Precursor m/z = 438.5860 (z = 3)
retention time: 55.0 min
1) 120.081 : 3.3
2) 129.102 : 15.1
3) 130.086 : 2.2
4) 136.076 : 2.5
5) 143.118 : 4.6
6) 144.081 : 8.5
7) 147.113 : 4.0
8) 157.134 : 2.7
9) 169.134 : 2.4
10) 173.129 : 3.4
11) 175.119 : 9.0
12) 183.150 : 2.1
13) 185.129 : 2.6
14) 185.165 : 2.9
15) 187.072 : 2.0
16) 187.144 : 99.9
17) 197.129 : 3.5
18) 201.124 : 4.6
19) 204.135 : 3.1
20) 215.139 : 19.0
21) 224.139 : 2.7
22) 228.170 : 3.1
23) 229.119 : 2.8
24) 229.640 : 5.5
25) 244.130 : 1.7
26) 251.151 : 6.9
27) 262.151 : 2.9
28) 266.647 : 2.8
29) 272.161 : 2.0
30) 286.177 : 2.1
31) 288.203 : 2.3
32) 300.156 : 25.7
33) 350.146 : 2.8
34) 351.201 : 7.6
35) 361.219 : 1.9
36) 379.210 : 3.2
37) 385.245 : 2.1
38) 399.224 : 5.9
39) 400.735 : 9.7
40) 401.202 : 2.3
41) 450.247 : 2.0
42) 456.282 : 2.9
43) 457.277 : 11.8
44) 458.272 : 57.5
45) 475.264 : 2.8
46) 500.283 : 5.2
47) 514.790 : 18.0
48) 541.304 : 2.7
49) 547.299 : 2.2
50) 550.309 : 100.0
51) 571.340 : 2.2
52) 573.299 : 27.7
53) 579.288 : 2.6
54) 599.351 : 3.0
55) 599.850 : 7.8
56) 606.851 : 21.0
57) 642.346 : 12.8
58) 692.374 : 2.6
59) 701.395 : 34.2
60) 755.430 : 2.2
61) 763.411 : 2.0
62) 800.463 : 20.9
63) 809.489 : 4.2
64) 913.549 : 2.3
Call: TLADIVKDPVSR
Certainty: near certain
Elemental formula: C57H100N16O19; Matched intensity: 80%; Bonds covered: 11 of 11; Observed mass: 1312.736 Da
Fragment assignments: 157.134: int(LA-CO), 175.119: y1, 185.129: int(LA), 187.072: int(AD), 187.144: a2, 197.129: b2-H2O, 201.124: int(DI-CO), 215.139: b2, 228.170: int(VK), 229.119: int(DI), 229.640: y4++, 244.130: int(KD), 262.151: y2, 286.177: b3, 300.156: int(LAD), 351.201: y6++, 361.219: y3, 399.224: int(ADIV), 400.735: y7++, 401.202: b4, 456.282: int(DIVK), 457.277: y8++, 458.272: y4, 514.790: y9++, 541.304: y10-H2O++, 550.309: y10++, 573.299: y5, 606.851: y11++, 701.395: y6, 800.463: y7, 913.549: y8

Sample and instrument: Origin (species): Homo sapiens. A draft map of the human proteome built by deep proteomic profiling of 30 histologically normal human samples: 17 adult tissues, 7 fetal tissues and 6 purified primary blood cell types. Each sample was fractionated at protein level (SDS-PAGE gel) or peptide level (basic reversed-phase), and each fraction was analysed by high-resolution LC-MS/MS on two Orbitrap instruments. Sample conditions: clinical group: histologically normal; time: fetal; material: liver; extract: basic reversed-phase peptide fractionation; method: basic reversed-phase fractionation, LTQ Orbitrap Elite; fraction: 10. MS/MS fragmentation: HCD.